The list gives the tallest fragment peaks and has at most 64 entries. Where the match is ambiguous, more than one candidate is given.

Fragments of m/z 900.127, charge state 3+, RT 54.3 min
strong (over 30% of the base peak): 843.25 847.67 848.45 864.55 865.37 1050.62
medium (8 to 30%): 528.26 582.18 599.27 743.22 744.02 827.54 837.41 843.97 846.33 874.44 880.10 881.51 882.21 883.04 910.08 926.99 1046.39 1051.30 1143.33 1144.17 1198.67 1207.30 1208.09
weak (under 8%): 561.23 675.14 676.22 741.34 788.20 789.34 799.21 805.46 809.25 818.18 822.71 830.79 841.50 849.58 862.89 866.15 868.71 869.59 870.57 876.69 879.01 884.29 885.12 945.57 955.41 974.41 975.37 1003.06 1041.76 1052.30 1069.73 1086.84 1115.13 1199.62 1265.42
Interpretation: [Carbamidomethyl]-LDQGGAPLAGTNKETTIQGLDGLSER, probability 0.55; or LD[Carbamidomethyl]QGGAPLAGTNKETTIQGLDGLSER, probability 0.10
What each peak is for the first candidate: 528.26: b5 | 561.23: y5 | 582.18: b6-NH3 or y16-H2O+++ | 599.27: b6 | 676.22: y6 | 789.34: y7 | 809.25: b8 | 830.79: y15++ | 846.33: y8 | 862.89: b17++ | 881.51: y16++ | 910.08: y17++ | 926.99: b18++ | 945.57: y18++ | 955.41: b19++ | 974.41: y9 | 1050.62: y20++ | 1143.33: y23++ | 1207.30: y24++

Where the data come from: Sample conditions: material: liver. Peptides were generated by digestion with trypsin. Fragmentation | CID. Fragment masses are of low resolution, good to about 0.5 m/z.